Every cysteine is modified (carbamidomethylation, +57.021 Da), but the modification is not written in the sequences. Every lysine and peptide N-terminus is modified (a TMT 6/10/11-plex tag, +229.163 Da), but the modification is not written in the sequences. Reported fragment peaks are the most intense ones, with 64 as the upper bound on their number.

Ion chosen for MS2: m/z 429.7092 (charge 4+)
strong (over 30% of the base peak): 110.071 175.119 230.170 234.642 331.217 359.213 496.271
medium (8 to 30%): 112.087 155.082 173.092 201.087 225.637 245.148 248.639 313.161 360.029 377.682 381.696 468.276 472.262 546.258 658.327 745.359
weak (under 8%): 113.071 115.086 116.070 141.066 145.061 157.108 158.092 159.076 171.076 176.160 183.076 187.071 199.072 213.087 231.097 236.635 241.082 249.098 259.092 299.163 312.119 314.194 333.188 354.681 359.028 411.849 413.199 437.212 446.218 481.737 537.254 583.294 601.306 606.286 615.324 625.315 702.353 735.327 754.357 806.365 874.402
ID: EHEEAESGEGTRR
Certainty: secure
Alternatives: none
Elemental formula: C65[13C]4H111N22[15N]O28
Theoretical neutral mass: 1714.8073 Da
Error: +0.2 ppm
Intensity explained: 78%
Order not fixed by the main ion series: S7-E9, G10-T11
Fragment assignments: 110.071 = immonium H; 112.087 = immonium R-NH3; 141.066 = int(GT-H2O); 145.061 = int(SG); 157.108 = y1-H2O; 158.092 = y1-NH3; 159.076 = int(GT); 173.092 = int(EA-CO); 175.119 = y1; 183.076 = int(EA-H2O); 187.071 = int(GE); 201.087 = int(EA); 230.170 = cleaved tag; 231.097 = int(EE-CO); 236.635 = y4-NH3^2; 241.082 = int(EE-H2O); 245.148 = y4^2; 248.639 = b2^2; 259.092 = int(EE); 313.161 = b3^2; 314.194 = y2-NH3; 331.217 = y2; 359.213 = b1; 377.682 = b4^2; 381.696 = y7^2; 413.199 = b5^2; 437.212 = y8-H2O^2; 446.218 = y8^2; 468.276 = a2; 472.262 = y4-NH3; 481.737 = y9^2; 496.271 = b2; 537.254 = y10-H2O^2; 546.258 = y10^2; 601.306 = y5-NH3; 625.315 = b3; 658.327 = y6-NH3; 745.359 = y7-NH3; 754.357 = b4; 874.402 = y8-NH3

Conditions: Material from Homo sapiens was analysed. Conditions of this sample: strain: KKU-100; material: biliary tract cancer cells; extract: whole proteome. Proteolytic enzyme: trypsin. Acquisition instrument: Q Exactive.